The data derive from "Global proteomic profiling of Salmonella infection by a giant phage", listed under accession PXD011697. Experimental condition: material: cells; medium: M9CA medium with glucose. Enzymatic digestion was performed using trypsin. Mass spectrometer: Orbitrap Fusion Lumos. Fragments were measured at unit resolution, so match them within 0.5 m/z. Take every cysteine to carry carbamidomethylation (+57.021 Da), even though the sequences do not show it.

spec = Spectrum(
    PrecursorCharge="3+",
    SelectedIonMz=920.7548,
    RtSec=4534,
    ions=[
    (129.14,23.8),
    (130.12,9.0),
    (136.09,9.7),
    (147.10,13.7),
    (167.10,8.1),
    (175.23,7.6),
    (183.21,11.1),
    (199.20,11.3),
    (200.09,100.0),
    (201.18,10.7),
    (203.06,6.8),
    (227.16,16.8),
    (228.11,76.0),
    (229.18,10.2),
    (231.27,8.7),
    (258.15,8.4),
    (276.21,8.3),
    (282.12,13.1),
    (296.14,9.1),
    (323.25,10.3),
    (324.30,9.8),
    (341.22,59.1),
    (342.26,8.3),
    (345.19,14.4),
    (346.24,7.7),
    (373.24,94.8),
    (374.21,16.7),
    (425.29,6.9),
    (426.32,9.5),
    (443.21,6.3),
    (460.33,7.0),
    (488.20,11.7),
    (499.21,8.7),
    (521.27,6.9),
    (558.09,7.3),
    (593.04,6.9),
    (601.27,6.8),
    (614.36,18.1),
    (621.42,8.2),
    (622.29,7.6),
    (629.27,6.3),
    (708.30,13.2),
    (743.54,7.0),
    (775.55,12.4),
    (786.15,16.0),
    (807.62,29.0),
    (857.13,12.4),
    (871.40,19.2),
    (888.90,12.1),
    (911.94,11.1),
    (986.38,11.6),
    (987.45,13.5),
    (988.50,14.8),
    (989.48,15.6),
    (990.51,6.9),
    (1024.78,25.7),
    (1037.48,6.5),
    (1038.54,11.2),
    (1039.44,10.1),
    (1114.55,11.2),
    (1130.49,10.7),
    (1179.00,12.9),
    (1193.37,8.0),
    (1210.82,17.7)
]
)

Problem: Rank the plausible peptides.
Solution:
1. NLIPPTM[Oxidation]WGYNDDIKDYGYDPEK (prob. 0.99)

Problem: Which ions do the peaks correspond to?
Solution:
129.14	y1-H2O
136.09	Y immonium
147.10	y1
200.09	a2
228.11	b2
258.15	y2-H2O
276.21	y2
323.25	b3-H2O
341.22	b3
373.24	y3
374.21	y3 13C
488.20	y4
614.36	y10++
708.30	y6
807.62	y20+++
871.40	y7
986.38	y8
989.48	y16++
1114.55	y9
1210.82	y20++

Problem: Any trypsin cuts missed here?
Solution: The sequence shows 1: after K15.

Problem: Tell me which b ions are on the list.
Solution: b2 and b3.

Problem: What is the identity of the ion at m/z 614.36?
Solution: The peak at m/z 614.36 belongs to y10++, i.e. the last 10 residues (IKDYGYDPEK), charge 2+.

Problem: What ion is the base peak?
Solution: It is a2 at m/z 200.09: the first 2 residues (NL), charge 1+, minus CO.